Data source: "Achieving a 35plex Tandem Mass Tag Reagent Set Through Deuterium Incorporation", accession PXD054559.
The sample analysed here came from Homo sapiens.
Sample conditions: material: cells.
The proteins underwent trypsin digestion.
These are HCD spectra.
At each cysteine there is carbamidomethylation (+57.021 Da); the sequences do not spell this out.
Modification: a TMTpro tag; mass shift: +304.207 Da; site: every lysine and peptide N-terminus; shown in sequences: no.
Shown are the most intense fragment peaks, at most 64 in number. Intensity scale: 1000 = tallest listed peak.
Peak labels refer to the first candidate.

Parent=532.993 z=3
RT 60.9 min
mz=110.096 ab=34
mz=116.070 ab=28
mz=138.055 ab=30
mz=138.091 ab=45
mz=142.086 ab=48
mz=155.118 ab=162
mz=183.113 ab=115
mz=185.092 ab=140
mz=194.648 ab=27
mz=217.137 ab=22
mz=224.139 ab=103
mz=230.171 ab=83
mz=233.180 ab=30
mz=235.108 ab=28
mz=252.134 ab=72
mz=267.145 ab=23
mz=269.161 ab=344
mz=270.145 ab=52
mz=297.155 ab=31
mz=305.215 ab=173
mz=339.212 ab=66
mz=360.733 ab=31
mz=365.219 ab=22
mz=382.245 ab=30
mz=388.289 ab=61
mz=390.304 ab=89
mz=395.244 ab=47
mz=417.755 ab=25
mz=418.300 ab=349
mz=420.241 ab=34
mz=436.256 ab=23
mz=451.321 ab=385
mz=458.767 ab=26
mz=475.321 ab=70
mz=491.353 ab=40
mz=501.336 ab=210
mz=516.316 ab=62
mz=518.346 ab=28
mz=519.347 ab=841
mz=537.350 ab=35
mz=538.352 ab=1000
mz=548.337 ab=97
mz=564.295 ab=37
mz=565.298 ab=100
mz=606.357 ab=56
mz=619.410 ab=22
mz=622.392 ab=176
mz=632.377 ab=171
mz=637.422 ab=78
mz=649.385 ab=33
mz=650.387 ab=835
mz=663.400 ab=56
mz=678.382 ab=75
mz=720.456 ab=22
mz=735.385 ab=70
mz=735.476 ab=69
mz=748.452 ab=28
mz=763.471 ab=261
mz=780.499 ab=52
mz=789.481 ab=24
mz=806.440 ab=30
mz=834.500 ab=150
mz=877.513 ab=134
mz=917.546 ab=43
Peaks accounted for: {"538.352": "y2", "519.347": "b2", "650.387": "b3", "451.321": "y1", "418.300": "b1", "763.471": "b4", "501.336": "b2-H2O", "622.392": "a3", "305.215": "whole tag", "632.377": "b3-H2O", "155.118": "int(T(-18.01)V-CO)", "834.500": "y5", "877.513": "b5", "183.113": "int(T(-18.01)V)", "390.304": "a1", "637.422": "y3", "252.134": "int(T(-18.01)VS-H2O)", "735.476": "a4", "270.145": "int(T(-18.01)VS)", "491.353": "a2", "297.155": "int(NT(-18.01)V)", "360.733": "y4(2+)", "417.755": "y5(2+)", "720.456": "y4", "619.410": "y3-H2O"}
Possible sequences:
#1 LTMLNT(-18.01)VSK (confidence 90%)
Mods: dehydration on T6 | Calculated mass: 1595.9566 Da | Intensity explained: 71% | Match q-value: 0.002 | Protein: Endophilin-A2 (SH3GL1, Q99961) | Taxon: Homo sapiens